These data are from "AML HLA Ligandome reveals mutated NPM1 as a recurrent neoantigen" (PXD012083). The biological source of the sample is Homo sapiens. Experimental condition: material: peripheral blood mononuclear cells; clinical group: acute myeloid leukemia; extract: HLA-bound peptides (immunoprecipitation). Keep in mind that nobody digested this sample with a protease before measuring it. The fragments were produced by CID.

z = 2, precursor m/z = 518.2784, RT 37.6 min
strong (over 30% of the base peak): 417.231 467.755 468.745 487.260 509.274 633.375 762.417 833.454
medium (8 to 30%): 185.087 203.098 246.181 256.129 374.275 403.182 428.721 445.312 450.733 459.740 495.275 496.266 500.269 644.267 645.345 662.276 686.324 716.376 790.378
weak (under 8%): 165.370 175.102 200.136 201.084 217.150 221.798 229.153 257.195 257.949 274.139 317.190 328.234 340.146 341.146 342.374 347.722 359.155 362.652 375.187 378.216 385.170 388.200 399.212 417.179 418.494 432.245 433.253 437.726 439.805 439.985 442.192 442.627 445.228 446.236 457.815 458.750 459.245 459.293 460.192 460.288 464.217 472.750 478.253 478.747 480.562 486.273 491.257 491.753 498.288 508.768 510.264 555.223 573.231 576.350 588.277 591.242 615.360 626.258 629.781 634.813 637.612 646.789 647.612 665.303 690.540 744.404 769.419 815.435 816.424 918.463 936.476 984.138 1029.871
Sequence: TTAEGMAKKV
Confidence in the match: 0.99
Modifications: none
Formula: C43H78N12O15S
Monoisotopic mass: 1034.5430 Da
Precursor error: -0.8 ppm
Explained intensity: 56%
Precursor neutral mass: 1034.542 Da
Assigned peaks: y2 = 246.181, y3 = 374.275, y4 = 445.312, y5 = 576.350, y6 = 633.375, y6^2 = 317.190, y7 = 762.417, y8 = 833.454, y8^2 = 417.231, y9^2 = 467.755, b3 = 274.139, b4 = 403.182, b6 = 591.242, b7 = 662.276, b8 = 790.378, b9 = 918.463, b9^2 = 459.740, y2-17 = 229.153, y7-18 = 744.404, y8-18 = 815.435, y8-17 = 816.424, y9-18^2 = 458.750, y9-17^2 = 459.245, b3-18 = 256.129, b4-18 = 385.170, b5-18 = 442.192, b6-18 = 573.231, b7-18 = 644.267, b9-18^2 = 450.733, a4 = 375.187, parent-18^2 = 509.274, int(KK) = 257.195, int(AKK) = 328.234, int(TAEG) = 359.155, int(GMAK) = 388.200